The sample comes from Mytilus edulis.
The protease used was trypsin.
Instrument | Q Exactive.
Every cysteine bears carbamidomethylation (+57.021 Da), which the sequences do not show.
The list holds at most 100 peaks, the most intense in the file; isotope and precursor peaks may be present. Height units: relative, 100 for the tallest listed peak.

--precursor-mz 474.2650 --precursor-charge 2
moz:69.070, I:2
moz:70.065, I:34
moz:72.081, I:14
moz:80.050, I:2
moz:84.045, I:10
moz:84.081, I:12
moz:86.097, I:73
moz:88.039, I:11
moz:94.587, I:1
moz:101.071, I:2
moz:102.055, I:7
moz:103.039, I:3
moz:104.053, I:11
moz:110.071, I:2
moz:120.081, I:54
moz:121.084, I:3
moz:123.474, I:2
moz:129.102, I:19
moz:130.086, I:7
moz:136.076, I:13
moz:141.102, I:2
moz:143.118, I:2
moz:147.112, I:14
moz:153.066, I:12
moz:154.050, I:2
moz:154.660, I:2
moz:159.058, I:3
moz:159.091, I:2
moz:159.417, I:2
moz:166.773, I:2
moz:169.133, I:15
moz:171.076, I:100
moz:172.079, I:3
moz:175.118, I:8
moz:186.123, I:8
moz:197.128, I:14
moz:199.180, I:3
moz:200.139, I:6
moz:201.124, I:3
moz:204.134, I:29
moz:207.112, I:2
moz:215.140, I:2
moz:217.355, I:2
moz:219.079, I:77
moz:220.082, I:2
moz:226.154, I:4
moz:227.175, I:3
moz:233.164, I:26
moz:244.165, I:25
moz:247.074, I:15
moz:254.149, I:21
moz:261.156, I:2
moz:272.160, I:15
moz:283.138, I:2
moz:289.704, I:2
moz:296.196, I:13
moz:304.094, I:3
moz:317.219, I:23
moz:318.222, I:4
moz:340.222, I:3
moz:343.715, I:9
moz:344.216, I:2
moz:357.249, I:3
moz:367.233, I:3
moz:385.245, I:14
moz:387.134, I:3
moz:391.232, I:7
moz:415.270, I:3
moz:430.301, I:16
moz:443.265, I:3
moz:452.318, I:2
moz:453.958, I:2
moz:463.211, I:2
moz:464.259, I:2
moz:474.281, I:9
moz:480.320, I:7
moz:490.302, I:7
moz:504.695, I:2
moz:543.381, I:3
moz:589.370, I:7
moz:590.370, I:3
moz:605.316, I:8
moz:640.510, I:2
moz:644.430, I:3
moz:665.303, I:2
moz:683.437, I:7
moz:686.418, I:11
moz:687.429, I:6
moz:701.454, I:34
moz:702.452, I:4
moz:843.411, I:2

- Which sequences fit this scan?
  DMGTILLGK - 99%

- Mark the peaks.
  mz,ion
84.081,immonium K-NH3
86.097,immonium L/I
88.039,a1
104.053,immonium M
129.102,y1-H2O
130.086,y1-NH3
147.112,y1
186.123,y2-H2O
204.134,y2
219.079,a2
220.082,a2 iso1
247.074,b2
254.149,internal-GTI-H2O
272.160,internal-GTI
304.094,b3
317.219,y3
318.222,y3 iso1
385.245,internal-GTIL
387.134,b4-H2O
430.301,y4
543.381,y5
644.430,y6
683.437,y7-H2O
701.454,y7
702.452,y7 iso1

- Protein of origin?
  ERF3 (MEDL_60514, A0A8S3URJ0), residues 401 to 409.

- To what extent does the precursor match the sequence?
  By calculation the m/z is 474.2652, which means an error of -0.3 ppm.

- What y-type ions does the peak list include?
  y1, y2, y3, y4, y5, y6 and y7.